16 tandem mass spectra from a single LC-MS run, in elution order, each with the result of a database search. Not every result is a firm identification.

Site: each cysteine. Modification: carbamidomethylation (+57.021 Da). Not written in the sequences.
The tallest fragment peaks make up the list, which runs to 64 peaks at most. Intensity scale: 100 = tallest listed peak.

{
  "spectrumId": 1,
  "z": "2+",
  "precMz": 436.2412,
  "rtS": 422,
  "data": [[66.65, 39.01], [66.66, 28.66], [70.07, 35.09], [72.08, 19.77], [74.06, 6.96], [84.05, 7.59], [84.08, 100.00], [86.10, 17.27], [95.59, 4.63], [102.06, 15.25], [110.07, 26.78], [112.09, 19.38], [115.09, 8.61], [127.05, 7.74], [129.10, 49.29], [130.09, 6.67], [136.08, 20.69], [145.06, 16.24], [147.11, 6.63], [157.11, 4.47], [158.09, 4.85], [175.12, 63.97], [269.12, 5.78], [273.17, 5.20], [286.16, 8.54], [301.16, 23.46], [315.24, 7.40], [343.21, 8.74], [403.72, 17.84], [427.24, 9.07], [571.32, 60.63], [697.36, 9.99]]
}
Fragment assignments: no assignments
Candidates: unassigned

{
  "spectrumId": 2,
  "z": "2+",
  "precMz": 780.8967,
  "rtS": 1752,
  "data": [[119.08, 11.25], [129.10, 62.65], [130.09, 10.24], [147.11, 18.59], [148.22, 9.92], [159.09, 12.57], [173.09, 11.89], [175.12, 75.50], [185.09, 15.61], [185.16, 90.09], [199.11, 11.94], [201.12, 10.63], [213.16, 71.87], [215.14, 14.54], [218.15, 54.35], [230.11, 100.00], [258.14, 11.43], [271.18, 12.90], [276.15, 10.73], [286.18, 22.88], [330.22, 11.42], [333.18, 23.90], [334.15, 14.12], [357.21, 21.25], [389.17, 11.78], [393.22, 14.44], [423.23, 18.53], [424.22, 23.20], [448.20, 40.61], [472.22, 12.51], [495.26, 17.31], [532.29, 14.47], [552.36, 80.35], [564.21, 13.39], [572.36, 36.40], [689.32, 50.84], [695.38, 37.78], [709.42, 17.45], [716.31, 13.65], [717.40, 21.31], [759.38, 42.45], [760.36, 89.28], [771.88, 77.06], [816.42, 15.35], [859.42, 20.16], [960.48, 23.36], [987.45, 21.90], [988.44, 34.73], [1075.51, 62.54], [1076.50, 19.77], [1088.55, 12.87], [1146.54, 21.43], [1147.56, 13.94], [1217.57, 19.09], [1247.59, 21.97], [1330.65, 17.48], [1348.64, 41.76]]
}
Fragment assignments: no assignments
Candidates: none found

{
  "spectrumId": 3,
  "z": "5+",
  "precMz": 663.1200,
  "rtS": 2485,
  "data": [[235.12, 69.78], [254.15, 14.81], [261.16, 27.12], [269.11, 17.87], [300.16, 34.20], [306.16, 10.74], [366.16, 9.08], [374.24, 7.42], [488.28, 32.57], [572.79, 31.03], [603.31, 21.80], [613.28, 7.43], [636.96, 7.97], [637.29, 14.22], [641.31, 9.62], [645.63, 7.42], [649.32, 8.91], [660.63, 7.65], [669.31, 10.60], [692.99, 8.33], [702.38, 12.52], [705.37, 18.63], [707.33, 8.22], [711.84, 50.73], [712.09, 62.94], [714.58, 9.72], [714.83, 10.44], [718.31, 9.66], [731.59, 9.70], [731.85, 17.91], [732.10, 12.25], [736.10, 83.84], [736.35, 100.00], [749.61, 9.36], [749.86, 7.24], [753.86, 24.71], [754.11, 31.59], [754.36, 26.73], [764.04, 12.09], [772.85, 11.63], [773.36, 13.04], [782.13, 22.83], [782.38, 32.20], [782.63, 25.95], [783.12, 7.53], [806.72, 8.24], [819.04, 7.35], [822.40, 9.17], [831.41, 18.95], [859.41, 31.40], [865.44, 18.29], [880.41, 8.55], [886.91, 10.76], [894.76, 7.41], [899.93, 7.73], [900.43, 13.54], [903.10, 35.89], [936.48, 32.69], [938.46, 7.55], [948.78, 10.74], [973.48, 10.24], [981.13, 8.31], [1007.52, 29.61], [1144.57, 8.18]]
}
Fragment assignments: no assignments
Candidates: unassigned

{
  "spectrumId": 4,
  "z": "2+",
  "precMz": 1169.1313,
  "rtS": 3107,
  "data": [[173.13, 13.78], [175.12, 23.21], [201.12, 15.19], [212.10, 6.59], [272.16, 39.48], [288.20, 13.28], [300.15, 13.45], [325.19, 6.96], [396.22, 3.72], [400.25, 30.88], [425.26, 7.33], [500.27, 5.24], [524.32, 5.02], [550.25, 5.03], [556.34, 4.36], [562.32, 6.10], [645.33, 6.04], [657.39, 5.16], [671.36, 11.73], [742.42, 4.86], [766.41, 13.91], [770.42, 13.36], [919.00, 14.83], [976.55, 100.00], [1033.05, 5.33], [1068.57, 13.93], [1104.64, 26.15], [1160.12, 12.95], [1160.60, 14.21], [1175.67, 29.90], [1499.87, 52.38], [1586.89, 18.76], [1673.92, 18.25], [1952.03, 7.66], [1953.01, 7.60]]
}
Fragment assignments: no assignments
Candidates: none found

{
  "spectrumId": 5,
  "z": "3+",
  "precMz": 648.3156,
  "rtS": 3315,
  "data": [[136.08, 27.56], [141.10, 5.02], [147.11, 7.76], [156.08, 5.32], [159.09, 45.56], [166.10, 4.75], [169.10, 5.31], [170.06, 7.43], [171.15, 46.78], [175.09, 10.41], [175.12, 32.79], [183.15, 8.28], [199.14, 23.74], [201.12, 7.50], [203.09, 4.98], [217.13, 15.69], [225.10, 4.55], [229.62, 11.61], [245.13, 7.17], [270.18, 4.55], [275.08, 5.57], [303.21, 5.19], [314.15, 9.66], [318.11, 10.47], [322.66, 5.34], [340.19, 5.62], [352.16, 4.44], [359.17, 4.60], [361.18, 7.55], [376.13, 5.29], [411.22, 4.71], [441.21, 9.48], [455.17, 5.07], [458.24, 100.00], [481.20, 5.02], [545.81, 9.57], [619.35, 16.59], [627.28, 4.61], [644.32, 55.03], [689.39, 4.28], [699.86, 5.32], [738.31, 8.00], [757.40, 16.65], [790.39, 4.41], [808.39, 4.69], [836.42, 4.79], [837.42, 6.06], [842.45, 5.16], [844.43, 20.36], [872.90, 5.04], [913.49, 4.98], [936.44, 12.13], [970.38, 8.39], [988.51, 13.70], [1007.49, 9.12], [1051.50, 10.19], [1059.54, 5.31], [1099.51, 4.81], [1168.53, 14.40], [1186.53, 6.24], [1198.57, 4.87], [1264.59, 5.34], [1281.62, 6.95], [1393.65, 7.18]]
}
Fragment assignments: 175.12: y1 +R, 361.18: y3 +AD, 458.24: y4 +P, 229.62: y4++, 644.32: y5 +W, 322.66: y5++, 757.40: y6 +I, 844.43: y7 +S, 1007.49: y8 +Y, 1264.59: y10 +EQ, 1393.65: y11 +E, 199.14: b2 +VV, 441.21: y4-NH3, 627.28: y5-NH3, 314.15: y5-NH3++, 1168.53: b10-NH3, 1281.62: b11-NH3, 171.15: a2, 141.10: PA-CO internal, 169.10: PA internal, 201.12: SI internal, 136.08: immonium Y, 159.09: immonium W
Candidates:
1. VVVNHEEQYSIWPADR as its M+1 isotope (90%)
Mods: none

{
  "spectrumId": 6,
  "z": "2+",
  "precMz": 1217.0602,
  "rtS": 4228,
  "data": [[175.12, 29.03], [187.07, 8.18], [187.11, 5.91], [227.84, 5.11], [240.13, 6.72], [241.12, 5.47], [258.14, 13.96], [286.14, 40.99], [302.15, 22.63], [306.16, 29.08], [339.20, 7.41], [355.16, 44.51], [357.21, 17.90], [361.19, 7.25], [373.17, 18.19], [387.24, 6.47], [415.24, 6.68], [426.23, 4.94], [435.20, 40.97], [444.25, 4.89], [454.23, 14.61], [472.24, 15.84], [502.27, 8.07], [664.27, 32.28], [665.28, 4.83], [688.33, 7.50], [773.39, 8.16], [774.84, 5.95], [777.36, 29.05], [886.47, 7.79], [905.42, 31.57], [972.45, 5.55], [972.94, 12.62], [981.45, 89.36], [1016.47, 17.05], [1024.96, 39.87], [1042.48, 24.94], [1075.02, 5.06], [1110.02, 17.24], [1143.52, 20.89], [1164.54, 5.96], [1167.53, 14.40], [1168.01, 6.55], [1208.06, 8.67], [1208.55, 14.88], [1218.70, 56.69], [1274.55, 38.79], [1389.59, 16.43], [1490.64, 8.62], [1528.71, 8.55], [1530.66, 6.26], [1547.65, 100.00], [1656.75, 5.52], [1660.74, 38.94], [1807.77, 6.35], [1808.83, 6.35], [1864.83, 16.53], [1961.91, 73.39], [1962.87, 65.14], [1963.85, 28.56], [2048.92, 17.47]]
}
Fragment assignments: no assignments
Candidates: no confident match

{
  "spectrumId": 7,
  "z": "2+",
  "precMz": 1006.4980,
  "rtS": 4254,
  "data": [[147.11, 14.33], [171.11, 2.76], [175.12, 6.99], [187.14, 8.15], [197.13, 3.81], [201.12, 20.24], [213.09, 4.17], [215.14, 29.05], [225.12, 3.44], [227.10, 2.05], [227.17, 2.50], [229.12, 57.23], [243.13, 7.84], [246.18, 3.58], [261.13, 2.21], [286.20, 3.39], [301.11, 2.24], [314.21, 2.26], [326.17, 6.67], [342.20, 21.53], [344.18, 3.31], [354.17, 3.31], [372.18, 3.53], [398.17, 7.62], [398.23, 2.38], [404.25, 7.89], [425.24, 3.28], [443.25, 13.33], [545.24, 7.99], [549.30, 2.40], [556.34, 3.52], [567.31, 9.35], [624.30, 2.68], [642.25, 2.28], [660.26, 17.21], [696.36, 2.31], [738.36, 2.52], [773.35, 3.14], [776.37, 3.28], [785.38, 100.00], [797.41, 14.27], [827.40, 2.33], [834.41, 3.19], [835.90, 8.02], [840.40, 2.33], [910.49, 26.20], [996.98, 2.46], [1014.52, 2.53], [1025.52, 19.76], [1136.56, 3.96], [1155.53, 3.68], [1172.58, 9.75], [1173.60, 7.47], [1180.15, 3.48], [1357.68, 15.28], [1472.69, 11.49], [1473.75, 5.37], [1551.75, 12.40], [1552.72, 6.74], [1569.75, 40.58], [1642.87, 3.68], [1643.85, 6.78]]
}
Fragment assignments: no assignments
Candidates: not identified
Some peaks fit a peptide that may have been co-isolated: VELTPNGQFNITEYGTVK, charge 2, m/z 1005.51; its peaks: 147.11: y1, 229.12: b2, 246.18: y2, 342.20: b3, 404.25: y4, 443.25: b4, 567.31: y5, 696.36: y6, 797.41: y7, 910.49: y8

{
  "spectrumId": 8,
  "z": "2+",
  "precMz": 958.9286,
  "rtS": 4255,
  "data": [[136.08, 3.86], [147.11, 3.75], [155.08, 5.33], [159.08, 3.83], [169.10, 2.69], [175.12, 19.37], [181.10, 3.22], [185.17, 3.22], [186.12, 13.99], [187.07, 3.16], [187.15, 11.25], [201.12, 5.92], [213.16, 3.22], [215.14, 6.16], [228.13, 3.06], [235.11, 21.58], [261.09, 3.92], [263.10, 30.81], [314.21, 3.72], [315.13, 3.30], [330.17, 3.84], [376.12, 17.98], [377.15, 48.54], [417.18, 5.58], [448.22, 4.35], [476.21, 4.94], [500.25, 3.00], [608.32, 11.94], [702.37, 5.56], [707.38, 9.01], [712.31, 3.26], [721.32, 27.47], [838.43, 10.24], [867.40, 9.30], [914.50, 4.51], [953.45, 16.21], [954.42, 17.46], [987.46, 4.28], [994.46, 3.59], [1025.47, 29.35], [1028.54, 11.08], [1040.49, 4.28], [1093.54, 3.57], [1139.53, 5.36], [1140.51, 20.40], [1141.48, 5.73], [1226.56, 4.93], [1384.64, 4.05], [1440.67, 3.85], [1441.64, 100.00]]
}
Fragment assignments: no assignments
Candidates: no reliable match

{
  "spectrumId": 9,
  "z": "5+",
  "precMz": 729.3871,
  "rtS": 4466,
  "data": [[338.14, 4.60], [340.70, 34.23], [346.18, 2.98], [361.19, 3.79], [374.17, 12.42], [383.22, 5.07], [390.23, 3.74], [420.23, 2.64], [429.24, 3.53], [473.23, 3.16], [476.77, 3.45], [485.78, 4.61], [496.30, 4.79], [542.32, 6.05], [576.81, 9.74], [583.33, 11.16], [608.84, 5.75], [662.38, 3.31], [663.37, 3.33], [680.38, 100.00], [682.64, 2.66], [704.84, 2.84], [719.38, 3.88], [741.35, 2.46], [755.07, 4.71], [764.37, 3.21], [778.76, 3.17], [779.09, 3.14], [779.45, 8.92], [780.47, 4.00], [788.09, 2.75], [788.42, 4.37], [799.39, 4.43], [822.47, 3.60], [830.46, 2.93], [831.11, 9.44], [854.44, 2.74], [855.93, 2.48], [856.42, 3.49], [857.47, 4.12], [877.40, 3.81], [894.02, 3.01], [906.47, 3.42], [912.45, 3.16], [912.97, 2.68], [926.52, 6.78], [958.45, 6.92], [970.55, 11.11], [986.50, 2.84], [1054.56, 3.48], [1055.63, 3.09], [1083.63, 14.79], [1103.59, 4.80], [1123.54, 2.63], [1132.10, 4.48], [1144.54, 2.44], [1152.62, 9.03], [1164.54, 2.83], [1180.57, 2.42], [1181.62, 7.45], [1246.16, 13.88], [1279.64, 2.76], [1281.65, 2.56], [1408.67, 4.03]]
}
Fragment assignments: 383.22: y3 +AHR, 496.30: y4 +I, 583.33: y5 +S, 680.38: y6 +P, 340.70: y6++, 779.45: y7 +V, 390.23: y7++, 926.52: y8 +F, 1152.62: y10 +PE, 576.81: y10++, 1281.65: y11 +E, 719.38: y13++ +GV, 857.47: b8, 429.24: b8++, 970.55: b9 +L, 485.78: b9++, 1083.63: b10 +I, 542.32: b10++, 894.02: b16++, 1103.59: b19++ +CCV, 1132.10: b20++ +G, 755.07: b20+++, 1181.62: b21++ +V, 788.09: b21+++, 1246.16: b22++ +E, 831.11: b22+++, 906.47: b24+++ +PE, 662.38: y6-H2O, 420.23: b8-H2O++, 476.77: b9-H2O++, 374.17: PEF internal, 788.42: b21+++ isotope
Candidates:
1. FLRPGQGTLIPHKIEVCCVGVEPEFVPSIAHR (90%)
Mods: only the fixed ones; From protein: Protein arginine N-methyltransferase domain-containing protein (MXAN_4412, Q1D440)

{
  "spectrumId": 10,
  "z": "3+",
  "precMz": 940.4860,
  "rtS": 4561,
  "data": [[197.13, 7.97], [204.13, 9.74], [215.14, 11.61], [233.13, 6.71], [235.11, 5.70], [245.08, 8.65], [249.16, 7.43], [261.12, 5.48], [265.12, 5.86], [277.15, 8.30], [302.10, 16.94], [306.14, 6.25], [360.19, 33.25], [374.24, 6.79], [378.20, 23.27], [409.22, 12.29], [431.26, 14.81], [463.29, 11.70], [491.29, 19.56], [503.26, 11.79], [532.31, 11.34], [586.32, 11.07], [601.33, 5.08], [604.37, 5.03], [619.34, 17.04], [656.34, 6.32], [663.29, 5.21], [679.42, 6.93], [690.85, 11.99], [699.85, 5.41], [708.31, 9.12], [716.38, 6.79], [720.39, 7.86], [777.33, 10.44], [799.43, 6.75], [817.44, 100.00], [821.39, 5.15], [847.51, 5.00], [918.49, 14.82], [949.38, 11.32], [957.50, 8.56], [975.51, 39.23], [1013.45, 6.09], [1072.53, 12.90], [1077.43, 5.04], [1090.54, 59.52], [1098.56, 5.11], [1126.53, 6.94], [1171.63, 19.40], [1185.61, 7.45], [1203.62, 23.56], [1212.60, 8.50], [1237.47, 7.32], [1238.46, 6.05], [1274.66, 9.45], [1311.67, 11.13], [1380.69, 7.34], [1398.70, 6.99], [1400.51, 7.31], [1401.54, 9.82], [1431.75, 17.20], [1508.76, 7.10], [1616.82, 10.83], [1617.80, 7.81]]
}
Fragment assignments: no assignments
Candidates: no reliable match
Some peaks fit a peptide that may have been co-isolated: VPALLANPAIDSGVVYCQGDNCPSGSR, charge 3, m/z 939.78; its peaks: 197.13: b2, 503.26: y5, 663.29: y6, 777.33: y7, 847.51: b9, 949.38: y9, 1077.43: y10, 1237.47: y11

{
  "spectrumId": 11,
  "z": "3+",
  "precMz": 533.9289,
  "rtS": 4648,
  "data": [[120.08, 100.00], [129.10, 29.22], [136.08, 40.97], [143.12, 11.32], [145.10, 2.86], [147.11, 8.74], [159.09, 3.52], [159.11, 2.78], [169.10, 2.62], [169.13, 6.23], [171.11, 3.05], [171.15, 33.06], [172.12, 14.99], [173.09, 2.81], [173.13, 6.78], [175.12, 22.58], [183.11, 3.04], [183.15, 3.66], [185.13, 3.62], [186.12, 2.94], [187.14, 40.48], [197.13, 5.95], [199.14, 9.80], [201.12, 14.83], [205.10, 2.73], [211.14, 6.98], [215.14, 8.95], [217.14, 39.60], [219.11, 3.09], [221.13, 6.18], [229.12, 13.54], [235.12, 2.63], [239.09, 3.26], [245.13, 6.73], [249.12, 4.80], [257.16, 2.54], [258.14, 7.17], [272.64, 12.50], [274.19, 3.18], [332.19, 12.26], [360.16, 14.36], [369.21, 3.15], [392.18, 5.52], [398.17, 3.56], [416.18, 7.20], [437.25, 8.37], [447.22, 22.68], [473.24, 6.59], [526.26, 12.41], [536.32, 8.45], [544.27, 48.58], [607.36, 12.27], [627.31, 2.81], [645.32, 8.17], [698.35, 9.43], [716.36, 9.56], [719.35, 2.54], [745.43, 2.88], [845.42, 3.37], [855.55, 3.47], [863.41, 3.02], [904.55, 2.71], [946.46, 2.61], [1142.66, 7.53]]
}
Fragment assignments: no assignments
Candidates: no peptide assigned

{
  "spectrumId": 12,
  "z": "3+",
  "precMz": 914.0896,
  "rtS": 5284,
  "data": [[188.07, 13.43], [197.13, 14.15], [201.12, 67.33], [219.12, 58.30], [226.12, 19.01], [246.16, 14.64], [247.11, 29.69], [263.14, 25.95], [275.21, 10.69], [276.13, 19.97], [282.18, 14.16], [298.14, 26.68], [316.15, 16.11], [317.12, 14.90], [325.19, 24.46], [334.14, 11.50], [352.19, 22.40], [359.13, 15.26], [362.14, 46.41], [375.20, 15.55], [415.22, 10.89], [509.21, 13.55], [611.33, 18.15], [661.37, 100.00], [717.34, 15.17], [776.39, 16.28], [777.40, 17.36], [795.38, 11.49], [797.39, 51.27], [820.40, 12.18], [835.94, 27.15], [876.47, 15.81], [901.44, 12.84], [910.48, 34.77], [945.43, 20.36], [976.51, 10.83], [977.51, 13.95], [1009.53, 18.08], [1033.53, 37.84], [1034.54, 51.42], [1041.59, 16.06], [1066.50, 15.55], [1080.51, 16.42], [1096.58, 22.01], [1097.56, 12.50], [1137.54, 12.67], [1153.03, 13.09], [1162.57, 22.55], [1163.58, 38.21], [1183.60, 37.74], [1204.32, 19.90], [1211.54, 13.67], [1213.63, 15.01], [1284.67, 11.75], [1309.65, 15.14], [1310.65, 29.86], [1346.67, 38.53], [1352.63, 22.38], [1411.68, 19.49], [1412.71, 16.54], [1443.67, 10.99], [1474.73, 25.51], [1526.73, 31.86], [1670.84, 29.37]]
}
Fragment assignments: no assignments
Candidates: unidentified
Some peaks fit a peptide that may have been co-isolated: SIVDTFEGTVDPEFIR, charge 2, m/z 912.95; its peaks: 201.12: b2, 415.22: b4, 661.37: y5, 776.39: y6, 976.51: y8, 1033.53: y9, 1162.57: y10, 1309.65: y11

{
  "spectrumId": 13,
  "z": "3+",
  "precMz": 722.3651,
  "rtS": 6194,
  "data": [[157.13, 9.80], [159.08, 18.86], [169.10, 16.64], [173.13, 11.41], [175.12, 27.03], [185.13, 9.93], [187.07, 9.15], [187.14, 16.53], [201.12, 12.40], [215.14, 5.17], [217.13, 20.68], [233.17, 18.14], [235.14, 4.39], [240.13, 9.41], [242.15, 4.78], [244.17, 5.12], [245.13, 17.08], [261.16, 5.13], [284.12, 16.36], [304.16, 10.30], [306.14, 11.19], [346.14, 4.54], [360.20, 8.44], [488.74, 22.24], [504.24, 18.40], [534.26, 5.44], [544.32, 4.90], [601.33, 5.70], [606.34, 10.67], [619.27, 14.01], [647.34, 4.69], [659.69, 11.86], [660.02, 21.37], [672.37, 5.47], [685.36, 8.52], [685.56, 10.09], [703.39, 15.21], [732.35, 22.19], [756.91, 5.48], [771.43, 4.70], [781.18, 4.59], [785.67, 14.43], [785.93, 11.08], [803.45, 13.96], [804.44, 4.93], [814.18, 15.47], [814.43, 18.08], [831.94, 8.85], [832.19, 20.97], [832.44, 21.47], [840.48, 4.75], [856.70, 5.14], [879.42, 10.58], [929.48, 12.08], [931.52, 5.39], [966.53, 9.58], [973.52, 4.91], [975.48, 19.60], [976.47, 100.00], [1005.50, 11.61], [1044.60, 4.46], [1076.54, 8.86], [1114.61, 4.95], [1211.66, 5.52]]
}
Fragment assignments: no assignments
Candidates: unassigned

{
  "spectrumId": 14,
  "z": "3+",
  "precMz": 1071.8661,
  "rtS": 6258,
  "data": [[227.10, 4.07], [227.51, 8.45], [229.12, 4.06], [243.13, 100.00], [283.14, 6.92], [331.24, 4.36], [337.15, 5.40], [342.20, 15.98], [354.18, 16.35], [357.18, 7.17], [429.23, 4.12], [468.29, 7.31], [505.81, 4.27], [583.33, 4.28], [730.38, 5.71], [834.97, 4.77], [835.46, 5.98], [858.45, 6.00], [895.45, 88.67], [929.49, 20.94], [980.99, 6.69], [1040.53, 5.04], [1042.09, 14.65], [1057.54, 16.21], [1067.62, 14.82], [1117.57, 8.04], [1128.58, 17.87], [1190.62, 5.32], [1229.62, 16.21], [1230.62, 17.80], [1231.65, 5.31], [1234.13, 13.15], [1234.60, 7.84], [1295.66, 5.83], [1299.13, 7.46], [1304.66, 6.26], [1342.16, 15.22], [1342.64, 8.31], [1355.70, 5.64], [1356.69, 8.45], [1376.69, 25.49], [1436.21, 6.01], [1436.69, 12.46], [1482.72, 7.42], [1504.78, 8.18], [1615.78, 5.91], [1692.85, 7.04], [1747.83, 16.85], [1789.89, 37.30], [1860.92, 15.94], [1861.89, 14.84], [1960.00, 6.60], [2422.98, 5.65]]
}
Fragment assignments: no assignments
Candidates: no reliable match
Some peaks fit a peptide that may have been co-isolated: LEVSTSESFSSVVLDQQFTAQAQFDHALK, charge 3, m/z 1071.53; its peaks: 243.13: b2, 331.24: y3, 342.20: b3, 429.23: b4, 468.29: y4, 730.38: y6, 858.45: y7, 929.49: y8, 1057.54: y9, 1128.58: y10, 1229.62: y11, 1376.69: y12, 1747.83: y15, 1860.92: y16, 1960.00: y17

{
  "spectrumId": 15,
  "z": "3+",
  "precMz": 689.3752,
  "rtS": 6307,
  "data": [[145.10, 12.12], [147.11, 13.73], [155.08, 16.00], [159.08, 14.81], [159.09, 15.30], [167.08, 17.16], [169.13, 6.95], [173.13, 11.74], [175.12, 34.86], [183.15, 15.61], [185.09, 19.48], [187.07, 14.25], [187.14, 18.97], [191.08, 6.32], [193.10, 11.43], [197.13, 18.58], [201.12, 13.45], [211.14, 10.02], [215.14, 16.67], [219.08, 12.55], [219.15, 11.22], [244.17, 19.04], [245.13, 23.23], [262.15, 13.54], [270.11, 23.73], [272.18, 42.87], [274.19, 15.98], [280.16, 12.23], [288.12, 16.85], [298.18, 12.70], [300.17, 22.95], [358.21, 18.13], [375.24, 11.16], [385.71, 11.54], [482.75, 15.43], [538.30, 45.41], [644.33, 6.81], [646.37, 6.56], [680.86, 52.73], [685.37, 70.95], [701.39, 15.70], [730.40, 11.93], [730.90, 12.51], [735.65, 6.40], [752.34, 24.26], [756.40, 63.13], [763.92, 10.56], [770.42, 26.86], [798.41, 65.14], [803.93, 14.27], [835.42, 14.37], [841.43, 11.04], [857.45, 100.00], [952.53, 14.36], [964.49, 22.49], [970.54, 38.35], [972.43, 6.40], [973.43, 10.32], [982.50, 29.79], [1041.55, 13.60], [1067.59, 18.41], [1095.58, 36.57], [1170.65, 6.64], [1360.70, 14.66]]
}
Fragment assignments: no assignments
Candidates: none found

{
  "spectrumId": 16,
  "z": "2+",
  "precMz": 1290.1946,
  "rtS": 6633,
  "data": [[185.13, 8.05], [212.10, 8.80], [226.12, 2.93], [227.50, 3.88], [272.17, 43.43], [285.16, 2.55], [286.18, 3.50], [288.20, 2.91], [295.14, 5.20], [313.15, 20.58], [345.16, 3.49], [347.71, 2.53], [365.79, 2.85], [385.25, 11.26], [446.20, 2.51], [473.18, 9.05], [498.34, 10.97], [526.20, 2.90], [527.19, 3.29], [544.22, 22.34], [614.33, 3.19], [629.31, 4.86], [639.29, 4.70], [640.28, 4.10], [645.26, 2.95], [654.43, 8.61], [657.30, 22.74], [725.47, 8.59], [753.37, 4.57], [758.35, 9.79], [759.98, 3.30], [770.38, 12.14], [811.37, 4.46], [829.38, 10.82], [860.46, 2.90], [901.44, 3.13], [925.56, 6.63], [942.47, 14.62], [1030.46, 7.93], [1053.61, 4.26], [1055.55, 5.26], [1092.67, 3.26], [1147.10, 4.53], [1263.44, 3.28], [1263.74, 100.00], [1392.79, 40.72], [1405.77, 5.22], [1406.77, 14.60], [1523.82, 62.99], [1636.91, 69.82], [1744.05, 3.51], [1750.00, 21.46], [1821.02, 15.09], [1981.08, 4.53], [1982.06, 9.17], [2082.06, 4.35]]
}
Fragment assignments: no assignments
Candidates: none found

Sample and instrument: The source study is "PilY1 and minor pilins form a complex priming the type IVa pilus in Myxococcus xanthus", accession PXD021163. The sample analysed here came from Myxococcus xanthus DK 1622. The sample: strain: DK1622 derivative. The peptides come from proteins digested with trypsin. Mass spectrometer: Q Exactive.